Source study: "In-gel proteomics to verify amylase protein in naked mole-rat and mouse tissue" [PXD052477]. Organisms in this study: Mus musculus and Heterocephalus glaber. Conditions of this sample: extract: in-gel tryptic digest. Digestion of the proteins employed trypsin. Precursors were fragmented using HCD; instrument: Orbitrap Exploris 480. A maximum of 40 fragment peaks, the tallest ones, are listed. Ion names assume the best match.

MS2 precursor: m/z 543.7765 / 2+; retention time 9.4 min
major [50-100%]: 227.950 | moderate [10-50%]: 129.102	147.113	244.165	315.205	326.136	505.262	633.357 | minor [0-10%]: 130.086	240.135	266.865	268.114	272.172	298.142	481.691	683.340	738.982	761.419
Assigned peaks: 147.113 y1, 505.262 y4, 633.357 y5, 761.419 y6, 326.136 b3, 683.340 b6, 129.102 y1-H2O, 130.086 y1-NH3, 298.142 a3
Hits:
#1 (pyro)-QDVQKTQEK [99%]
Calculated mass: 1085.5353 Da
Precursor error: +2.9 ppm
Backbone bonds with an ion: 5 of 8
Observed mass: 1085.538 Da
Order not shown by the fragments: Q1-V3, Q7-E8